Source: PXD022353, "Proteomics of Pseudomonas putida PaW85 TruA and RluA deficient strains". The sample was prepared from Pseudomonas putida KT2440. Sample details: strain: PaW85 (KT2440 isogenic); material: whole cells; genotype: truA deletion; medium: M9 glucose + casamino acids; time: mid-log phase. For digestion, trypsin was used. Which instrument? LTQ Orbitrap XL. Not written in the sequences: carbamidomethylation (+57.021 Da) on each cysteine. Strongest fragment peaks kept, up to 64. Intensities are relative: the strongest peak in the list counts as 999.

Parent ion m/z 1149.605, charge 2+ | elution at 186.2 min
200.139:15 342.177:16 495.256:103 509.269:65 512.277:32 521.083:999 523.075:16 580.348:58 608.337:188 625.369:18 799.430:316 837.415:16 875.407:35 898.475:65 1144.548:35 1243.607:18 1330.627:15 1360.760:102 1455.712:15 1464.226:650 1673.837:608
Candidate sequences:
1. VAGNIGIPGLYVTEDPGAVDAAAK, probability 90%
Theoretical neutral mass: 2297.1903 Da
Bond coverage: 6 of 23
Protein match: Formaldehyde dehydrogenase (fdhA, Q88R06)
Taxon: Pseudomonas putida
Peak identities: [(1673.837, "y17+"), (799.430, "y9+"), (608.337, "b7-NH3+"), (495.256, "b6-NH3+"), (1144.548, "y12+"), (512.277, "b6+"), (625.369, "b7+"), (1243.607, "y13+"), (837.415, "y17++"), (342.177, "b4+"), (200.139, "a3+")]